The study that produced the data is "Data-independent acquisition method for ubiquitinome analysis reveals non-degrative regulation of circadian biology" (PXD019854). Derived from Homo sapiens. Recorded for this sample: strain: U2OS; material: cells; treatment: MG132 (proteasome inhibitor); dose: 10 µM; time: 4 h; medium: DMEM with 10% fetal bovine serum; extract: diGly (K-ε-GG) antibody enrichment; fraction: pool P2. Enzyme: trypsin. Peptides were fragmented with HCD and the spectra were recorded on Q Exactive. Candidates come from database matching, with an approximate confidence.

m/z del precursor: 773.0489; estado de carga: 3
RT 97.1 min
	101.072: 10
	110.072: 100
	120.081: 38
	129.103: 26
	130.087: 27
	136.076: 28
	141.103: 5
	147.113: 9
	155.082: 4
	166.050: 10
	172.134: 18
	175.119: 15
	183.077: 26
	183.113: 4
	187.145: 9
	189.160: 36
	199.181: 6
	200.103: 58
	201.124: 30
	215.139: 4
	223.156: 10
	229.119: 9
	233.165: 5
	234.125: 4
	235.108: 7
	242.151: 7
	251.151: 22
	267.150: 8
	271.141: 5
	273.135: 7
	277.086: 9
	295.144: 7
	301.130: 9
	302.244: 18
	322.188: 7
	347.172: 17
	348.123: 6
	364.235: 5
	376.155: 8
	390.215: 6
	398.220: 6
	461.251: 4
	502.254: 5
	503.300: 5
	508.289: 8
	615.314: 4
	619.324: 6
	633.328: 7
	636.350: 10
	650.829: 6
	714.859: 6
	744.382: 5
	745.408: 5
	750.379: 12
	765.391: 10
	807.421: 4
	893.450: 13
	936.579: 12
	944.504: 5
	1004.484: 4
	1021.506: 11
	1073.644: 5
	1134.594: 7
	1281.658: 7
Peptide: DLM[+15.9949]EAAFK[+114.0429]FLQQEQSVFR
Est. probability: 99%
Elemental formula: C103H157N27O32S
Precursor mass error: +1.7 ppm
Share of listed intensity explained: 26%
Bond coverage: 11 of 17
Species: Homo sapiens
Order not shown by the fragments: D1-L2, E4-K8, S15-V16
Peak identities: 101.072 (Imm-Q), 120.081 (Imm-F), 175.119 (y1), 201.124 (a2), 229.119 (b2), 322.188 (y2), 348.123 (M[+15.9949]EA internal), 376.155 (b3), 461.251 (AFK[+114.0429] internal), 502.254 (y8-H2O 2+), 503.300 (K[+114.0429]FL internal), 508.289 (y4), 619.324 (y5-NH3), 636.350 (y5), 765.391 (y6), 893.450 (y7), 1004.484 (y8-NH3), 1021.506 (y8), 1134.594 (y9), 1281.658 (y10)